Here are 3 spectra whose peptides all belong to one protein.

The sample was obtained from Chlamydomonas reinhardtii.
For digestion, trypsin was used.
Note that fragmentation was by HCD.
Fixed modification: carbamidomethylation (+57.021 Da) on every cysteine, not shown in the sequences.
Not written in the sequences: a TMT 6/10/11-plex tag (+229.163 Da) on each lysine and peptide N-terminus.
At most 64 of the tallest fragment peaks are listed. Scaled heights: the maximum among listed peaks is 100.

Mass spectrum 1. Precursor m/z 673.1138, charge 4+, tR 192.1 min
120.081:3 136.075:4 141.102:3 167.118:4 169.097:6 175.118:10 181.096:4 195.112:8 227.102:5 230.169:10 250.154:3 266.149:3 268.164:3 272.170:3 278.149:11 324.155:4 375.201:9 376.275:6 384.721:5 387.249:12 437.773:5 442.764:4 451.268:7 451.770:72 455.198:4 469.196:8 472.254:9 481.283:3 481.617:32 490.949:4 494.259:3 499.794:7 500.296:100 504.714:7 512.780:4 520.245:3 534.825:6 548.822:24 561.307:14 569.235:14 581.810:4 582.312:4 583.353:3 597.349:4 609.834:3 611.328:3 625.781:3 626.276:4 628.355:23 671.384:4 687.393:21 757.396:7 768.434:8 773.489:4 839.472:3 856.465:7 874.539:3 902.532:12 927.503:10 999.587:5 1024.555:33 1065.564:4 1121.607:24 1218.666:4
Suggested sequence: KGEEPPPPT(ph)PPPAVEPLGWR
Match probability: 90%
Annotation: 141.102 (int PA-CO) | 167.118 (int PP-CO) | 169.097 (int PA) | 175.118 (y1+) | 195.112 (int PP) | 227.102 (int EP) | 230.169 (cleaved tag) | 266.149 (int PPA) | 268.164 (int PAV) | 324.155 (int EPP) | 387.249 (b3++) | 442.764 (b4-H2O++) | 451.770 (b4++) | 494.259 (int PPAVE) | 500.296 (b5++) | 512.780 (y9++) | 548.822 (b6++) | 561.307 (y10++) | 597.349 (b7++) | 609.834 (y11++) | 611.328 (y5-NH3+) | 628.355 (y5+) | 687.393 (b9-H3PO4++) | 757.396 (y6+) | 773.489 (b3+) | 856.465 (y7+) | 874.539 (a4+) | 902.532 (b4+) | 927.503 (y8+) | 999.587 (b5+) | 1024.555 (y9+) | 1121.607 (y10+) | 1218.666 (y11+)

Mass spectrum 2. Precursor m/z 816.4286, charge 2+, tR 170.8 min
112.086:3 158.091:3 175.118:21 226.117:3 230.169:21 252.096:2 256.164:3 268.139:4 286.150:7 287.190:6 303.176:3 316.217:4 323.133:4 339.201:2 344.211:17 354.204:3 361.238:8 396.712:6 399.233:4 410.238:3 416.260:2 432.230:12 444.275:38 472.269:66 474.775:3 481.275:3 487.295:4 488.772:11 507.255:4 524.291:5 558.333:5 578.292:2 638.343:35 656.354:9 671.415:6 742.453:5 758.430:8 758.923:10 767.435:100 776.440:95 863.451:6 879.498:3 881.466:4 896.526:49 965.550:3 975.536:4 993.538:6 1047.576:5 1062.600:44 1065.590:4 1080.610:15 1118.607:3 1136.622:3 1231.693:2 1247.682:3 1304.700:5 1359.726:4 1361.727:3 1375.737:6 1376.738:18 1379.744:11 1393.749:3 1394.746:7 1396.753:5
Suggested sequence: GGQPS(ph)PGALAALQR
Match probability: 99%
Annotation: 112.086 (imm R-NH3) | 158.091 (y1-NH3+) | 175.118 (y1+) | 226.117 (int QP) | 230.169 (cleaved tag) | 256.164 (int ALA) | 286.150 (y2-NH3+) | 287.190 (b1+) | 303.176 (y2+) | 316.217 (a2+) | 339.201 (int PGAL) | 344.211 (b2+) | 399.233 (y3-NH3+) | 410.238 (int PGALA) | 416.260 (y3+) | 444.275 (a3+) | 472.269 (b3+) | 481.275 (int PGALAA) | 487.295 (y4+) | 558.333 (y5+) | 638.343 (b5-H3PO4+) | 671.415 (y6+) | 742.453 (y7+) | 767.435 (precursor-H3PO4++) | 863.451 (b8-H3PO4+) | 879.498 (y9-NH3+) | 896.526 (y9+) | 965.550 (y10-H3PO4+) | 1047.576 (b10-H3PO4+) | 1062.600 (y11-H3PO4+) | 1118.607 (b11-H3PO4+) | 1231.693 (b12-H3PO4+) | 1247.682 (y13-H3PO4+)

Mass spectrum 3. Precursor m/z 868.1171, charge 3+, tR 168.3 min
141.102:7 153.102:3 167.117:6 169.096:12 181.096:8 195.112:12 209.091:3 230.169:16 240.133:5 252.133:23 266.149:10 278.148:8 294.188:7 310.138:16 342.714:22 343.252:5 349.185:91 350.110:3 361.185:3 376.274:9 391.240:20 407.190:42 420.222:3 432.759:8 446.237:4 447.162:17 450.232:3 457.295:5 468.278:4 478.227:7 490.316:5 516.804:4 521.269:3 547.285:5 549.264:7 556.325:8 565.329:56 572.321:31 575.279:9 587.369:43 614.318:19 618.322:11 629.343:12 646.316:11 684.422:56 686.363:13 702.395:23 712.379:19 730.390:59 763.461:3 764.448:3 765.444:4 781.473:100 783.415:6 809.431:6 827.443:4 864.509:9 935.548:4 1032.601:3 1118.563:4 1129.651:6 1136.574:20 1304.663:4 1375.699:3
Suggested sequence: LNDGTPPPDPAAPPAT(ph)PPPNK
Match probability: 99%
Annotation: 141.102 (int PA-CO) | 167.117 (int PP-CO) | 169.096 (int PA) | 195.112 (int PP) | 230.169 (cleaved tag) | 240.133 (int PAA) | 266.149 (int APP) | 294.188 (y3++) | 310.138 (int PPD) | 342.714 (y4++) | 343.252 (b1+) | 350.110 (int PAT(ph)) | 376.274 (y1+) | 391.240 (y5++) | 407.190 (int PPPD) | 432.759 (y6-H3PO4++) | 447.162 (int PPAT(ph)) | 457.295 (b2+) | 468.278 (y7-H3PO4++) | 478.227 (int PPDPA) | 490.316 (y2+) | 516.804 (y8-H3PO4++) | 549.264 (int PPDPAA) | 565.329 (y9-H3PO4++) | 572.321 (b3+) | 575.279 (int PPPDPA) | 587.369 (y3+) | 614.318 (y9++) | 629.343 (b4+) | 684.422 (y4+) | 702.395 (a5+) | 712.379 (b5-H2O+) | 730.390 (b5+) | 764.448 (y5-NH3+) | 781.473 (y5+) | 809.431 (b6-H2O+) | 827.443 (b6+) | 864.509 (y6-H3PO4+) | 935.548 (y7-H3PO4+) | 1032.601 (y8-H3PO4+) | 1118.563 (b9-H2O+) | 1129.651 (y9-H3PO4+) | 1136.574 (b9+) | 1304.663 (b11+) | 1375.699 (b12+)

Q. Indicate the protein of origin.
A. Uncharacterized protein (CHLRE_01g025400v5, A0A2K3E6E5).